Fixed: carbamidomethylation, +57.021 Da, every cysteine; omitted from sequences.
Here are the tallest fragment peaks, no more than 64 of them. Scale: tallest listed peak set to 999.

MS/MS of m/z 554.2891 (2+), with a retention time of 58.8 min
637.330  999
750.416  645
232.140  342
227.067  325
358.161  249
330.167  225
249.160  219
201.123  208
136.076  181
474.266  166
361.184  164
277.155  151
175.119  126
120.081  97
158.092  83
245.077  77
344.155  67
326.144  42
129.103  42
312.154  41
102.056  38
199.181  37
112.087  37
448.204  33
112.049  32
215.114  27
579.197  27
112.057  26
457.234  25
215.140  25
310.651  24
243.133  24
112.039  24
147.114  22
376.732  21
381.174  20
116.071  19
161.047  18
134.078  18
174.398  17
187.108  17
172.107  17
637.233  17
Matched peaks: 175.12 (y1 +R), 232.14 (y2 +G), 361.18 (y3 +E), 474.27 (y4 +I), 637.33 (y5 +Y), 750.42 (y6 +I), 245.08 (b2 +[Acetyl]-SD), 358.16 (b3 +I), 158.09 (y1-NH3), 215.11 (y2-NH3), 344.16 (y3-NH3), 227.07 (b2-H2O), 102.06 (a1), 330.17 (a3), 215.14 (internal IE-CO), 243.13 (internal IE), 249.16 (internal IY-CO), 277.16 (internal IY), 112.09 (R-NH3 immonium), 136.08 (Y immonium)
Sequence: [Acetyl]-SDIIYIEGR
Chance of being right: 99%
Also possible: n/a
Modified residues: acetylation on the N-terminus | Elemental formula: C49H78N12O17 | Calculated monoisotopic mass: 1106.5608 Da | Precursor error: +2.6 ppm | Explained intensity: 83% | Neutral mass: 1106.564 Da | Order not fixed by the main ion series: S1-D2

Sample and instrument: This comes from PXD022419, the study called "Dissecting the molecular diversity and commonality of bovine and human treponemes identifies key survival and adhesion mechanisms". The sample: organism: Treponema pedis; material: cell pellet. Proteins were digested with trypsin. Acquired on Q Exactive.